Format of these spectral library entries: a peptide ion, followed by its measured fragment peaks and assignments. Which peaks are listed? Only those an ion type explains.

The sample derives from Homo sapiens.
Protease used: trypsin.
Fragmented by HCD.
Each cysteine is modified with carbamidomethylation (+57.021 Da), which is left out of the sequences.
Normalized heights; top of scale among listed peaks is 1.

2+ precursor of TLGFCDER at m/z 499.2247
120.081 [0.02] imm. F
175.119 [0.04] y1+
187.145 [0.77] a2+
215.139 [0.14] b2+
254.150 [0.01] b3-H2O+
272.161 [0.04] b3+
304.162 [0.16] y2+
363.648 [0.02] y5++
419.190 [0.03] y3+
448.701 [0.02] y7++
579.220 [0.13] y4+
726.289 [0.09] y5+
766.285 [0.02] y6-NH3+
783.311 [1.00] y6+
896.394 [0.03] y7+
Assignment confidence: very high

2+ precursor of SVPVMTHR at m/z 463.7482
110.072 [0.07] imm. H
159.113 [0.58] a2+
169.134 [0.44] internal-VP-CO
175.119 [0.14] y1+
187.108 [0.14] b2+
197.129 [0.29] internal-VP
239.114 [0.05] internal-TH
312.179 [0.04] y2+
322.172 [0.03] y5++
328.170 [0.03] internal-PVM
361.693 [0.04] y6-H2O++
370.698 [1.00] y6++
413.227 [0.17] y3+
526.257 [0.03] y4-H2O+
527.243 [0.02] y4-NH3+
544.267 [0.96] y4+
566.277 [0.02] internal-PVMTH
643.336 [0.38] y5+
722.377 [0.02] y6-H2O+
723.362 [0.03] y6-NH3+
740.388 [0.82] y6+
Assignment confidence: very high

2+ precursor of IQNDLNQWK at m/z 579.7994
129.102 [0.03] y1-H2O+
130.087 [0.03] y1-NH3+
147.113 [0.06] y1+
159.092 [0.03] imm. W
214.155 [0.03] a2+
225.124 [0.14] b2-NH3+
242.150 [0.30] b2+
243.109 [0.04] internal-QN
333.193 [0.13] y2+
343.162 [0.03] internal-NDL
356.194 [0.04] b3+
443.242 [0.03] y3-H2O+
444.225 [0.05] y3-NH3+
454.194 [0.03] b4-NH3+
457.205 [0.03] internal-NDLN
461.252 [0.06] y3+
471.221 [0.04] b4+
514.253 [0.27] y8-H2O++
523.258 [0.06] y8++
558.268 [0.05] y4-NH3+
571.287 [0.02] precursor-NH3++
575.295 [0.19] y4+
688.379 [0.15] y5+
803.406 [0.18] y6+
900.423 [0.12] y7-NH3+
917.449 [1.00] y7+
1027.497 [0.02] y8-H2O+
1028.482 [0.25] y8-NH3+
1045.508 [0.12] y8+
Assignment confidence: very high

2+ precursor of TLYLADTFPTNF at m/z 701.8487
136.076 [0.25] imm. Y
166.087 [0.20] y1+
171.113 [0.06] internal-PT-CO
181.098 [0.08] internal-PT-H2O
187.144 [0.69] a2+
199.108 [0.11] internal-PT
215.139 [0.50] b2+
216.098 [0.07] internal-TN
249.160 [0.13] internal-LY-CO
262.119 [0.04] y2-H2O+
263.103 [0.22] y2-NH3+
277.155 [0.13] internal-LY
280.130 [0.35] y2+
295.141 [0.15] internal-PTN-H2O
313.151 [0.20] internal-PTN
348.193 [0.04] internal-YLA
360.193 [0.05] b3-H2O+
364.151 [0.06] y3-NH3+
378.203 [0.40] b3+
381.178 [0.08] y3+
460.220 [0.18] y4-H2O+
461.204 [0.21] y4-NH3+
463.220 [0.10] internal-YLAD
473.277 [0.06] b4-H2O+
478.231 [1.00] y4+
491.288 [0.08] b4+
544.314 [0.07] b5-H2O+
562.325 [0.06] b5+
625.299 [0.12] y5+
659.341 [0.04] b6-H2O+
677.351 [0.06] b6+
760.388 [0.12] b7-H2O+
778.399 [0.13] b7+
907.456 [0.14] b8-H2O+
925.467 [0.08] b8+
Assignment confidence: very high

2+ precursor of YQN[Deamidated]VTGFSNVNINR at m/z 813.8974
136.076 [0.30] imm. Y
175.119 [0.06] y1+
201.124 [0.04] internal-VT
244.093 [0.07] internal-QN[Deamidated]
275.103 [0.09] b2-NH3+
289.162 [0.08] y2+
292.130 [0.32] b2+
316.151 [0.03] internal-N[Deamidated]VT
343.162 [0.03] internal-QN[Deamidated]V
390.130 [0.06] b3-NH3+
402.247 [0.03] y3+
407.157 [0.48] b3+
478.231 [0.10] a4+
506.226 [0.07] b4+
516.290 [0.13] y4+
607.274 [0.03] b5+
615.358 [0.06] y5+
723.361 [0.03] y13-H2O++
729.402 [0.10] y6+
816.434 [0.34] y7+
963.502 [0.18] y8+
1020.523 [0.69] y9+
1104.547 [0.04] y10-NH3+
1121.571 [1.00] y10+
1220.640 [0.23] y11+
1318.645 [0.04] y12-NH3+
1335.667 [0.59] y12+
Assignment confidence: very high